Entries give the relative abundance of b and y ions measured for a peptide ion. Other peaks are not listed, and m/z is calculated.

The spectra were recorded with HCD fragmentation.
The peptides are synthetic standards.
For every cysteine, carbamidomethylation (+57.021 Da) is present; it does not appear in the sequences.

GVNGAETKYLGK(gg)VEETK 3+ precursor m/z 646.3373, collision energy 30
m/z: 136.07 rel_int: 21 id: imm(Y)
m/z: 147.11 rel_int: 13 id: y1
m/z: 157.10 rel_int: 36 id: b2
m/z: 248.16 rel_int: 21 id: y2
m/z: 271.14 rel_int: 14 id: b3
m/z: 328.16 rel_int: 3 id: b4
m/z: 377.20 rel_int: 7 id: y3
m/z: 452.74 rel_int: 5 id: y7++
m/z: 506.25 rel_int: 18 id: y4
m/z: 605.31 rel_int: 28 id: y5
m/z: 654.86 rel_int: 8 id: y10++
m/z: 705.39 rel_int: 32 id: y11++
m/z: 757.38 rel_int: 6 id: b8
m/z: 769.91 rel_int: 32 id: y12++
m/z: 805.43 rel_int: 33 id: y13++
m/z: 833.94 rel_int: 68 id: y14++
m/z: 847.45 rel_int: 9 id: y6
m/z: 890.96 rel_int: 100 id: y15++
m/z: 904.47 rel_int: 44 id: y7
m/z: 920.45 rel_int: 6 id: b9
m/z: 1017.56 rel_int: 24 id: y8
m/z: 1180.62 rel_int: 26 id: y9

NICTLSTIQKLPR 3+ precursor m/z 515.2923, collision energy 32
m/z: 175.12 rel_int: 8 id: y1
m/z: 228.13 rel_int: 25 id: b2
m/z: 272.17 rel_int: 34 id: y2
m/z: 321.21 rel_int: 2 id: y5++
m/z: 377.75 rel_int: 3 id: y6++
m/z: 385.26 rel_int: 23 id: y3
m/z: 388.16 rel_int: 5 id: b3
m/z: 428.27 rel_int: 7 id: y7++
m/z: 471.79 rel_int: 28 id: y8++
m/z: 513.35 rel_int: 22 id: y4
m/z: 528.33 rel_int: 27 id: y9++
m/z: 578.86 rel_int: 41 id: y10++
m/z: 602.30 rel_int: 1 id: b5
m/z: 636.85 rel_int: 1 id: b11++
m/z: 641.41 rel_int: 33 id: y5
m/z: 658.87 rel_int: 100 id: y11++
m/z: 715.41 rel_int: 3 id: y12++
m/z: 754.49 rel_int: 18 id: y6
m/z: 855.54 rel_int: 23 id: y7
m/z: 942.57 rel_int: 49 id: y8
m/z: 1055.66 rel_int: 21 id: y9
m/z: 1156.70 rel_int: 3 id: y10

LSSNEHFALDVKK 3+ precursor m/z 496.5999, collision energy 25
m/z: 147.11 rel_int: 5 id: y1
m/z: 201.12 rel_int: 11 id: b2
m/z: 275.21 rel_int: 1 id: y2
m/z: 374.28 rel_int: 6 id: y3
m/z: 479.28 rel_int: 2 id: y8++
m/z: 489.30 rel_int: 2 id: y4
m/z: 557.76 rel_int: 2 id: b10++
m/z: 600.82 rel_int: 4 id: y10++
m/z: 602.39 rel_int: 1 id: y5
m/z: 644.34 rel_int: 61 id: y11++
m/z: 673.42 rel_int: 3 id: y6
m/z: 687.85 rel_int: 100 id: y12++
m/z: 820.49 rel_int: 3 id: y7

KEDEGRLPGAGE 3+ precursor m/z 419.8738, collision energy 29
m/z: 148.06 rel_int: 98 id: y1
m/z: 205.08 rel_int: 75 id: y2
m/z: 258.14 rel_int: 3 id: b2
m/z: 276.12 rel_int: 2 id: y3
m/z: 358.17 rel_int: 7 id: b6++
m/z: 373.17 rel_int: 5 id: b3
m/z: 414.71 rel_int: 14 id: b7++
m/z: 430.19 rel_int: 4 id: y5
m/z: 463.24 rel_int: 4 id: b8++
m/z: 491.75 rel_int: 84 id: b9++
m/z: 502.21 rel_int: 1 id: b4
m/z: 527.27 rel_int: 94 id: b10++
m/z: 555.78 rel_int: 100 id: b11++
m/z: 715.34 rel_int: 2 id: b6
m/z: 828.42 rel_int: 5 id: b7

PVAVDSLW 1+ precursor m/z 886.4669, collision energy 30
m/z: 197.13 rel_int: 41 id: b2
m/z: 205.10 rel_int: 4 id: y1
m/z: 268.17 rel_int: 100 id: b3
m/z: 367.23 rel_int: 36 id: b4
m/z: 482.26 rel_int: 43 id: b5
m/z: 569.29 rel_int: 28 id: b6
m/z: 682.38 rel_int: 11 id: b7

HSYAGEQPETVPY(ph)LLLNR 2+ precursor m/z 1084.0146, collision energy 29
m/z: 175.12 rel_int: 15 id: y1
m/z: 225.10 rel_int: 31 id: b2
m/z: 289.16 rel_int: 8 id: y2
m/z: 388.16 rel_int: 18 id: b3
m/z: 402.25 rel_int: 6 id: y3
m/z: 459.20 rel_int: 25 id: b4
m/z: 515.33 rel_int: 13 id: y4
m/z: 516.22 rel_int: 8 id: b5
m/z: 645.26 rel_int: 36 id: b6
m/z: 773.32 rel_int: 92 id: b7
m/z: 968.50 rel_int: 93 id: y7
m/z: 999.42 rel_int: 7 id: b9
m/z: 1067.56 rel_int: 19 id: y8
m/z: 1100.46 rel_int: 12 id: b10
m/z: 1168.61 rel_int: 19 id: y9
m/z: 1199.53 rel_int: 40 id: b11
m/z: 1394.71 rel_int: 100 id: y11
m/z: 1708.83 rel_int: 6 id: y14
m/z: 1779.87 rel_int: 6 id: y15

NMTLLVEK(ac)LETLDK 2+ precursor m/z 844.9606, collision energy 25
m/z: 147.11 rel_int: 9 id: y1
m/z: 246.09 rel_int: 44 id: b2
m/z: 262.14 rel_int: 27 id: y2
m/z: 347.14 rel_int: 23 id: b3
m/z: 375.22 rel_int: 18 id: y3
m/z: 460.22 rel_int: 21 id: b4
m/z: 476.27 rel_int: 33 id: y4
m/z: 573.31 rel_int: 30 id: b5
m/z: 605.31 rel_int: 30 id: y5
m/z: 672.37 rel_int: 21 id: b6
m/z: 718.40 rel_int: 22 id: y6
m/z: 888.50 rel_int: 20 id: y7
m/z: 971.52 rel_int: 7 id: b8
m/z: 1017.55 rel_int: 71 id: y8
m/z: 1084.61 rel_int: 11 id: b9
m/z: 1116.61 rel_int: 100 id: y9
m/z: 1213.65 rel_int: 6 id: b10
m/z: 1229.70 rel_int: 73 id: y10
m/z: 1342.78 rel_int: 35 id: y11
m/z: 1443.83 rel_int: 29 id: y12

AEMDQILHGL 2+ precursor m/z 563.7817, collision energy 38
m/z: 132.10 rel_int: 5 id: y1
m/z: 189.12 rel_int: 3 id: y2
m/z: 201.09 rel_int: 60 id: b2
m/z: 326.18 rel_int: 100 id: y3
m/z: 332.13 rel_int: 2 id: b3
m/z: 439.27 rel_int: 29 id: y4
m/z: 447.15 rel_int: 2 id: b4
m/z: 552.35 rel_int: 11 id: y5
m/z: 680.41 rel_int: 6 id: y6
m/z: 795.44 rel_int: 19 id: y7
m/z: 926.48 rel_int: 11 id: y8

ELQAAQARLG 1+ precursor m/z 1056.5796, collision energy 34
m/z: 243.13 rel_int: 9 id: b2
m/z: 345.22 rel_int: 24 id: y3
m/z: 371.19 rel_int: 81 id: b3
m/z: 416.26 rel_int: 28 id: y4
m/z: 442.23 rel_int: 81 id: b4
m/z: 513.27 rel_int: 78 id: b5
m/z: 544.32 rel_int: 14 id: y5
m/z: 615.36 rel_int: 20 id: y6
m/z: 641.33 rel_int: 38 id: b6
m/z: 686.39 rel_int: 15 id: y7
m/z: 712.36 rel_int: 20 id: b7
m/z: 868.46 rel_int: 100 id: b8
m/z: 927.54 rel_int: 99 id: y9
m/z: 981.55 rel_int: 29 id: b9

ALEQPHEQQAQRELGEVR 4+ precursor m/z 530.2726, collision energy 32
m/z: 175.12 rel_int: 7 id: y1
m/z: 185.13 rel_int: 19 id: b2
m/z: 274.19 rel_int: 22 id: y2
m/z: 314.17 rel_int: 2 id: b3
m/z: 429.74 rel_int: 1 id: y7++
m/z: 460.25 rel_int: 3 id: y4
m/z: 493.77 rel_int: 3 id: y8++
m/z: 527.27 rel_int: 30 id: y13+++
m/z: 529.29 rel_int: 6 id: y9++
m/z: 553.61 rel_int: 4 id: b14+++
m/z: 559.62 rel_int: 100 id: y14+++
m/z: 573.34 rel_int: 2 id: y5
m/z: 593.32 rel_int: 6 id: y10++
m/z: 602.31 rel_int: 3 id: y15+++
m/z: 645.32 rel_int: 36 id: y16+++
m/z: 657.35 rel_int: 16 id: y11++
m/z: 683.02 rel_int: 13 id: y17+++
m/z: 721.87 rel_int: 31 id: y12++
m/z: 790.40 rel_int: 17 id: y13++
m/z: 838.93 rel_int: 73 id: y14++
m/z: 902.96 rel_int: 2 id: y15++

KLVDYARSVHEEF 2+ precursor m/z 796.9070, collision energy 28
m/z: 166.09 rel_int: 6 id: y1
m/z: 242.19 rel_int: 8 id: b2
m/z: 341.25 rel_int: 8 id: b3
m/z: 424.17 rel_int: 5 id: y3
m/z: 456.28 rel_int: 17 id: b4
m/z: 561.23 rel_int: 20 id: y4
m/z: 585.32 rel_int: 35 id: b10++
m/z: 649.85 rel_int: 68 id: b11++
m/z: 676.32 rel_int: 17 id: y11++
m/z: 714.37 rel_int: 100 id: b12++
m/z: 732.86 rel_int: 13 id: y12++
m/z: 846.48 rel_int: 4 id: b7
m/z: 903.43 rel_int: 6 id: y7
m/z: 974.47 rel_int: 9 id: y8
m/z: 1032.58 rel_int: 24 id: b9
m/z: 1137.53 rel_int: 16 id: y9
m/z: 1169.64 rel_int: 14 id: b10
m/z: 1252.56 rel_int: 24 id: y10
m/z: 1351.63 rel_int: 28 id: y11
m/z: 1464.71 rel_int: 7 id: y12

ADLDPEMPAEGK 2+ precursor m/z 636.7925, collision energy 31
m/z: 147.11 rel_int: 2 id: y1
m/z: 187.07 rel_int: 20 id: b2
m/z: 204.13 rel_int: 6 id: y2
m/z: 300.16 rel_int: 12 id: b3
m/z: 333.18 rel_int: 3 id: y3
m/z: 404.21 rel_int: 2 id: y4
m/z: 415.18 rel_int: 16 id: b4
m/z: 429.70 rel_int: 47 id: y8++
m/z: 487.22 rel_int: 3 id: y9++
m/z: 501.27 rel_int: 47 id: y5
m/z: 632.31 rel_int: 20 id: y6
m/z: 641.28 rel_int: 2 id: b6
m/z: 761.35 rel_int: 8 id: y7
m/z: 772.32 rel_int: 3 id: b7
m/z: 858.40 rel_int: 100 id: y8
m/z: 973.43 rel_int: 18 id: y9
m/z: 1086.51 rel_int: 3 id: y10